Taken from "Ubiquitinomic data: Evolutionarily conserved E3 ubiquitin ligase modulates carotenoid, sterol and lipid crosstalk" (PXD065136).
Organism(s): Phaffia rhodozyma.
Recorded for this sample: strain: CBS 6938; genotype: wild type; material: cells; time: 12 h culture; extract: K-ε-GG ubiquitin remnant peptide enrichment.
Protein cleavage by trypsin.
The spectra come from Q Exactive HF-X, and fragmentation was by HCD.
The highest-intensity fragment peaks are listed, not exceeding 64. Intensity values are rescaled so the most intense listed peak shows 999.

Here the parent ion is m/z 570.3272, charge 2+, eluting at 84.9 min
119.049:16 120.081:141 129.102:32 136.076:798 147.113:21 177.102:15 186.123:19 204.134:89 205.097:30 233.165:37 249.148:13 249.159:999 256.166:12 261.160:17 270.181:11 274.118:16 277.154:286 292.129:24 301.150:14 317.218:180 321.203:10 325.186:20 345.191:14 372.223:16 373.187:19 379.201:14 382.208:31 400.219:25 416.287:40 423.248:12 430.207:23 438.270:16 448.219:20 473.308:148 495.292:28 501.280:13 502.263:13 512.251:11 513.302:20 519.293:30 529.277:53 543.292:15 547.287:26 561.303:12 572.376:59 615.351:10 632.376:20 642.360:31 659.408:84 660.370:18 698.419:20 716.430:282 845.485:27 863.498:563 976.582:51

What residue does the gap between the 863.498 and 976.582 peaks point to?
Here the gap is 113.084, a match for leucine or isoleucine (L/I) with its residue mass of 113.084.

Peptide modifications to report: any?
No modifications to list.

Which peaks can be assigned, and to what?
ion	m/z
y1	147.113
y2	204.134
y3	317.218
y4	416.287
y5	473.308
y6	572.376
y7	659.408
y8	716.430
y9	863.498
y10	976.582
b2	277.154
y1-H2O	129.102
y2-H2O	186.123
y7-H2O²⁺	321.203
y8-H2O	698.419
y9-H2O	845.485
y9-H2O²⁺	423.248
a2	249.159
int FG-CO	177.102
int FG	205.097
int LF-CO	233.165
int VGV	256.166
int LF	261.160
int GVL	270.181
int FGS-H2O	274.118
int FGS	292.129
int GSVG	301.150
immonium F	120.081
immonium Y	136.076

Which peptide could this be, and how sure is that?
YLFGSVGVLGK
Confidence: 0.99

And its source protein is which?
Translation elongation factor EF-1 gamma (A0A0F7SRQ0), residues 337 to 347.

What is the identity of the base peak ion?
The peak at m/z 249.159 is the ion a2, which here means the first 2 residues (YL), charge 1+, minus CO.